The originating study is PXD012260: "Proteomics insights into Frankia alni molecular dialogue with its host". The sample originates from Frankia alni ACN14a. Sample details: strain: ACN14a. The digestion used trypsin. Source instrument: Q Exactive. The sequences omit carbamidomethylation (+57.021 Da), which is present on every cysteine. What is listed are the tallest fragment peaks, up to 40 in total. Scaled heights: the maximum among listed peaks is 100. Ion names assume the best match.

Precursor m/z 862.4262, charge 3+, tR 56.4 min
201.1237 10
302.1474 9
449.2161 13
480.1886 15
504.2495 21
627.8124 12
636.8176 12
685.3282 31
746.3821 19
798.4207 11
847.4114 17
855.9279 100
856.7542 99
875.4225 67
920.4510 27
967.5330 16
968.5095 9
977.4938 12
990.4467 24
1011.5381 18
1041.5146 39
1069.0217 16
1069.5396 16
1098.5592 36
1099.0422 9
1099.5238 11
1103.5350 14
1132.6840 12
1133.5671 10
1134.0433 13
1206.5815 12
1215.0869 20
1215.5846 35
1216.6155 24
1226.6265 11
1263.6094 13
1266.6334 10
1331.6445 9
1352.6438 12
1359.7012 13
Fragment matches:
504.2495 → y5
746.3821 → y7 +LE
875.4225 → y8 +E
990.4467 → y9 +D
1103.5350 → y10 +L
1216.6155 → y11 +L
1331.6445 → y12 +D
1069.0217 → y19++
1133.5671 → y20++ +E
1215.0869 → y21++ +Y
449.2161 → b3 +RYE
627.8124 → b10++
685.3282 → b11++ +D
798.4207 → b13++ +LL
855.9279 → b14++ +D
920.4510 → b15++ +E
1041.5146 → b17++ +LE
1134.0433 → b19++ +NA
302.1474 → y3-NH3
1206.5815 → y21-NH3++
1352.6438 → b11-NH3
847.4114 → b14-NH3++
856.7542 → parent-NH3+++
201.1237 → int SL
1215.5846 → y21++ iso1
Best match: RYEYANTSLRDLLDELENASGR (confident, 99%)
Molecular formula: C109H173N33O40
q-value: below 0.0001
Observed mass: 2584.257 Da